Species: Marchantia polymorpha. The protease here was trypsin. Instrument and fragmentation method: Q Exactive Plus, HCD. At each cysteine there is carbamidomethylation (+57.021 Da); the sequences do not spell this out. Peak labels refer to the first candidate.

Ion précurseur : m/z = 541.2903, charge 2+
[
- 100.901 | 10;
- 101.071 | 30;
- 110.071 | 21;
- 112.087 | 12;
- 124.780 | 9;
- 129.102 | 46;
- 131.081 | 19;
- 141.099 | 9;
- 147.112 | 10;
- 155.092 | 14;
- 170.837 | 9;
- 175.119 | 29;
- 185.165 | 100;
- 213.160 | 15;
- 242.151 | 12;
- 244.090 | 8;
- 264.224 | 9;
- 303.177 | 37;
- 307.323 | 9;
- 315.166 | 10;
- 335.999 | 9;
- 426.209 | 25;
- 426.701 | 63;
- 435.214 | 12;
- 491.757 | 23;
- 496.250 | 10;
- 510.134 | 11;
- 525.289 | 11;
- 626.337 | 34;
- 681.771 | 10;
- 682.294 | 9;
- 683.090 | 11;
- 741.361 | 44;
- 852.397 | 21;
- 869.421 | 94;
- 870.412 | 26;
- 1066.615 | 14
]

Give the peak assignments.
101.071 -> immonium Q, 110.071 -> immonium H, 112.087 -> immonium R-NH3, 175.119 -> y1, 185.165 -> a2, 213.160 -> b2, 242.151 -> int(IQ), 426.209 -> y7-H2O²⁺, 426.701 -> y7-NH3²⁺, 435.214 -> y7²⁺, 491.757 -> y8²⁺, 525.289 -> y4, 626.337 -> y5, 741.361 -> y6, 852.397 -> y7-NH3, 869.421 -> y7

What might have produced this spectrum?
#1 VIQDTHNVR | 99%